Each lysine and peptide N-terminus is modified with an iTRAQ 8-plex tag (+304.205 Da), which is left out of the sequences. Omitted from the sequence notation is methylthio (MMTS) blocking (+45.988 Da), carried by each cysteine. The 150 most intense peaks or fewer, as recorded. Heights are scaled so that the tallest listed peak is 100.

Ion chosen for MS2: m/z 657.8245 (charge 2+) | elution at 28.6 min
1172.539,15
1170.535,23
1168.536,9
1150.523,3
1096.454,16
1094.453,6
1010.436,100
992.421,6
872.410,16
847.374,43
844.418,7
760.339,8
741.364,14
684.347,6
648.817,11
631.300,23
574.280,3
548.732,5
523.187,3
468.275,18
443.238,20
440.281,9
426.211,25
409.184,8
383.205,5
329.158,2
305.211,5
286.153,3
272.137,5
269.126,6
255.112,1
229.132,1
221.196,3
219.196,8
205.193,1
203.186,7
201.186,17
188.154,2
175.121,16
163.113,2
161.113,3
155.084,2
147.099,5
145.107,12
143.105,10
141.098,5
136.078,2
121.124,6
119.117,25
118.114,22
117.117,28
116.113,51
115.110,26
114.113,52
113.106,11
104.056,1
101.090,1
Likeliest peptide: YSEGMPGNR
Estimated confidence: almost certain
Alternatives: none found
Elemental formula: C48[13C]7H87N16[15N]O18S; Calculated mass: 1313.6341 Da; Precursor mass error: +0.3 ppm; Matched intensity: 61%; Cleavages seen: 6 of 8; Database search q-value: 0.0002; Measured neutral mass: 1313.634 Da
Matched peaks: y_1 (175.121), y_4 (443.238), y_5 (574.280), y_6 (631.300), y_7 (760.339), y_8 (847.374), b_1 (468.275), b_3 (684.347), b_4 (741.364), b_5 (872.410), y_2-NH3 (272.137), y_3-NH3 (329.158), y_4-NH3 (426.211), a_1 (440.281), a_5 (844.418), precursor-H2O^2+ (648.817), int PGN (269.126), immonium M (104.056), immonium Y (136.078), tag ion (305.211), tag reporter (113.106), tag reporter (114.113), tag reporter (115.110), tag reporter (116.113), tag reporter (117.117), tag reporter (118.114), tag reporter (119.117)

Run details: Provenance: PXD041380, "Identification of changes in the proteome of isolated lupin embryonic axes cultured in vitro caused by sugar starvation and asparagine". The study's record names Lupinus albus and Lupinus mutabilis. The study asks how sugar starvation and asparagine feeding change the proteome of lupin embryonic axes, with a focus on lipid breakdown, peroxisomes and autophagy. Embryonic axes of white lupin and Andean lupin were isolated from imbibed seeds and cultured for 96 h in the dark on Heller medium with or without 60 mM sucrose, each with or without 35 mM asparagine. Proteins were compared by multiplexed iTRAQ labelling in three independent experiments. Sample conditions: material: embryonic axes; time: 96 h in vitro culture; medium: Heller medium. Enzyme used for proteolysis: trypsin. The mass spectrometer was Q Exactive.